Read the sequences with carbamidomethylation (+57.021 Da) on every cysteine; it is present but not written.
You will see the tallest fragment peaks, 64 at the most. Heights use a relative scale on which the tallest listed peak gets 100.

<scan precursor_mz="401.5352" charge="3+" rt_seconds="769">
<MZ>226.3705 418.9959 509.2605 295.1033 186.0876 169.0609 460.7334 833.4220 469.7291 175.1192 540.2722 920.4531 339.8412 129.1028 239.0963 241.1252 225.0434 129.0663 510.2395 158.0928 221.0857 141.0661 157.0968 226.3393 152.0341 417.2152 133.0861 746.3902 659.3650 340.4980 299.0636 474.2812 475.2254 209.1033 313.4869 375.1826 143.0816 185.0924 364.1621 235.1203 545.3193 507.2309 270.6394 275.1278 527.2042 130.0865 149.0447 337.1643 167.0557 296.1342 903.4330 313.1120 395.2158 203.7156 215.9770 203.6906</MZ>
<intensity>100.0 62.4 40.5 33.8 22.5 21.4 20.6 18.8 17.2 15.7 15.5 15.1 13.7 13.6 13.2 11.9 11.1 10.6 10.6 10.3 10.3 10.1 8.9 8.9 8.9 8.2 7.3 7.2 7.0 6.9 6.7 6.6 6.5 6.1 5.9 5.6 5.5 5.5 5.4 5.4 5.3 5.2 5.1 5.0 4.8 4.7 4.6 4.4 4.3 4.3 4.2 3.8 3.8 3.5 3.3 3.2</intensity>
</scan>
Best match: GQPSSSNAGNKR - 99%
Chemical formula: C46H79N19O19 | Share of listed intensity explained: 32% | Cleavages seen: 8 of 11 | Order taken from the database: G1-Q2, G9-K11
Annotation: 158.0928 (a2); 169.0609 (b2-NH3); 175.1192 (y1); 186.0876 (b2); 339.8412 (y10³⁺); 417.2152 (y8²⁺); 460.7334 (y9²⁺); 474.2812 (y4); 509.2605 (y10²⁺); 527.2042 (b6-NH3); 545.3193 (y5); 659.3650 (y6); 746.3902 (y7); 833.4220 (y8); 903.4330 (y9-NH3); 920.4531 (y9)

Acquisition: Sample species: Homo sapiens. The proteins underwent trypsin digestion. Fragmentation: HCD; instrument: Orbitrap Exploris 480.